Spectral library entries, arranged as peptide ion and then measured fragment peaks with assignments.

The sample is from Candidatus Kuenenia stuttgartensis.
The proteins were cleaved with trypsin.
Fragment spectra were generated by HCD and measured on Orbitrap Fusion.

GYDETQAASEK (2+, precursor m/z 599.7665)
- 978.4423  652 y9
- 960.4310  116 y9-H2O
- 956.4473  62
- 863.4151  225 y8
- 845.4026  70 y8-H2O
- 734.3718  363 y7
- 633.3236  151 y6
- 619.3687  52
- 616.2974  59 y6-NH3
- 544.3683  51
- 505.2643  216 y5
- 434.2267  164 y4
- 386.1089  48
- 385.9986  48
- 363.1890  176 y3
- 348.3658  54
- 336.1206  147 b3
- 315.9799  58
- 287.9230  52
- 287.7713  50
- 279.0988  54 int YD
- 263.4998  53
- 263.4310  57
- 263.4201  51
- 245.0780  105 int DE
- 241.9970  60
- 241.9362  49
- 241.9268  61
- 223.0225  63
- 222.9604  61
- 221.0932  214 b2
- 217.0831  53 int SE
- 206.1953  56
- 206.1401  56
- 206.0563  48
- 193.0983  999 a2
- 191.2112  59
- 191.2029  53
- 177.7957  58
- 177.7519  54
- 173.4730  53
- 165.7519  49
- 165.7441  51
- 165.7050  48
- 154.8844  60
- 154.8790  52
- 154.8422  65
- 147.1137  62 y1
- 145.0520  58
- 145.0471  60
- 145.0141  54
- 144.9680  53
- 136.1273  69
- 136.1223  66
- 136.0926  63
- 136.0764  299 immonium Y
- 135.9980  49
- 128.0014  88
- 127.9967  55
- 127.9696  69
- 127.9279  48
- 120.5818  91
- 120.5775  55
- 120.5527  67
Match confidence: 0.99

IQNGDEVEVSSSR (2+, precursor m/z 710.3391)
- 1317.5626  57
- 1306.5952  20 y12
- 1289.5664  121 y12-NH3
- 1178.5342  999 y11
- 1161.5079  114 y11-NH3
- 1160.5234  42 y11-H2O
- 1064.4905  293 y10
- 1007.4687  97 y9
- 892.4417  193 y8
- 874.4323  35 y8-H2O
- 763.3983  204 y7
- 692.8243  41
- 664.3295  320 y6
- 646.3185  24 y6-H2O
- 644.7950  148 y12-H2O²⁺
- 626.2442  28
- 559.6649  21
- 535.2863  166 y5
- 527.1756  49
- 495.7727  23
- 442.2290  24
- 436.2172  203 y4
- 416.1436  28 int NGDE
- 398.1326  45
- 396.8937  23
- 358.2046  23
- 356.1948  43 b3
- 349.1848  39 y3
- 324.8824  21
- 296.0250  21
- 270.8390  21
- 270.7386  21
- 262.1525  21 y2
- 248.6470  20
- 243.1100  40 int QN
- 242.1513  305 b2
- 229.2314  25
- 226.0835  27
- 225.1246  125 b2-NH3
- 214.1564  26 a2
- 211.9342  24
- 211.8712  24
- 210.0265  24
- 208.0980  30
- 196.5302  25
- 196.4738  24
- 182.7463  25
- 182.7401  21
- 182.6898  22
- 178.0542  59
- 175.1201  23 y1
- 173.4729  24
- 170.3580  27
- 170.3122  25
- 159.2401  20
- 159.1928  27
- 149.0905  25
- 149.0858  24
- 139.9160  25
- 131.5666  29
- 131.5284  20
- 131.1187  150
- 130.9485  26
- 123.9396  22
Match confidence: 0.99

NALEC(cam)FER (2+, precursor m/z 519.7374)
- 934.4143  348
- 924.4299  85 y7
- 890.4440  21
- 853.3923  924 y6
- 836.3647  19 y6-NH3
- 817.3705  21
- 795.5208  21
- 777.3607  173
- 740.3076  999 y5
- 722.2969  163 y5-H2O
- 706.3231  40
- 682.4364  50
- 681.4335  22
- 611.2642  504 y4
- 594.2374  43 y4-NH3
- 577.2794  31
- 502.7131  23
- 493.7082  19
- 467.7104  61
- 451.2326  125 y3
- 437.1514  17 int EC(cam)F
- 434.2058  26 y3-NH3
- 427.1994  20 y6²⁺
- 415.0390  49
- 403.1666  19 int LEC(cam)
- 359.0304  26
- 355.2723  19
- 344.9785  34
- 304.1632  49 y2
- 300.0629  30
- 299.1730  173 b3
- 299.0634  184
- 287.1366  18 y2-NH3
- 282.1465  60 b3-NH3
- 281.1624  40 b3-H2O
- 281.0526  30
- 277.1200  24 int FE
- 272.0715  17
- 270.1828  17
- 265.1198  37
- 261.1614  27
- 254.1513  37
- 243.1353  45 int LE
- 242.1880  24
- 240.1357  49
- 237.1248  35
- 233.1662  105
- 215.1403  47 int LE-CO
- 195.1140  23
- 186.0885  315 b2
- 185.1297  35 int AL
- 178.0542  16
- 175.1200  153 y1
- 169.0618  16 b2-NH3
- 167.0564  38
- 158.0934  492 a2
- 157.1346  61 int AL-CO
- 149.0458  26
- 147.1137  18
- 141.0667  122
- 136.0765  27
- 133.0616  17
- 129.1031  91
- 120.0816  122 immonium F
Match confidence: 0.99

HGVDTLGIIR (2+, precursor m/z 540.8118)
- 967.4362  19
- 943.5625  599 y9
- 925.5524  13 y9-H2O
- 906.5108  11 b9
- 886.5408  204 y8
- 865.4291  17
- 820.3661  36
- 793.4245  40 b8
- 787.4717  195 y7
- 787.3163  17
- 765.4304  10 a8
- 691.3236  19
- 688.2469  20
- 680.3397  28 b7
- 672.4442  159 y6
- 623.3182  14 b6
- 571.3954  30 y5
- 531.8095  129 parent-H2O²⁺
- 458.3110  36 y4
- 446.1190  15
- 426.2047  100
- 409.1855  57 b4
- 381.1829  15
- 327.1357  999
- 299.1406  548
- 294.1827  12
- 294.1577  63 b3
- 288.2045  10 y2
- 276.1470  52 b3-H2O
- 271.1780  20 y2-NH3
- 261.1616  11
- 246.0922  28
- 233.1662  23
- 215.1403  225 int TL
- 210.0268  11
- 195.0889  229 b2
- 187.1453  22 int TL-CO
- 185.1295  12
- 178.0544  38
- 175.1200  64 y1
- 173.4714  13
- 167.0938  31 a2
- 157.1344  11
- 147.1136  20
- 138.0670  24
- 136.0765  65
- 130.0871  12
- 129.1030  32
- 120.0816  31
Match confidence: 0.99

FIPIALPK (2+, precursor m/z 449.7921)
- 638.4271  585 y6
- 597.2820  32
- 541.3739  164 y5
- 492.3202  37 int PIALP
- 442.4825  32
- 442.2117  33
- 428.2888  268 y4
- 395.2673  337 int IPIA
- 379.2357  35
- 367.2722  243
- 363.0247  33
- 357.2513  91 y3
- 346.1779  30
- 324.9108  29
- 319.7171  340 y6²⁺
- 318.1830  69
- 296.0476  31
- 285.1938  30
- 282.1827  805 int PIA
- 273.1611  49
- 270.8666  31
- 268.1668  59
- 261.1612  99 b2
- 248.7665  29
- 248.6344  32
- 247.1454  56
- 247.0649  47
- 244.1669  582 y2
- 240.1721  49
- 233.1661  882 a2
- 231.1717  314
- 229.2747  31
- 229.1555  30
- 229.1478  36
- 226.1563  93 y2-H2O
- 219.1504  139
- 219.1141  636
- 212.0228  37
- 211.9782  31
- 211.8654  32
- 211.1454  215 int IP
- 210.0265  86
- 191.1190  250
- 183.1503  336 int IP-CO
- 182.8327  28
- 178.0543  67
- 173.4726  95
- 171.1139  59
- 160.0437  37
- 159.2346  31
- 156.0776  36
- 155.0824  174
- 149.1272  31
- 147.1137  53 y1
- 143.1188  81
- 139.9427  30
- 131.6158  30
- 131.5900  29
- 131.5397  31
- 129.1030  99 y1-H2O
- 127.0874  31
- 123.9909  31
- 123.9175  33
- 120.0815  999 immonium F
Match confidence: 0.99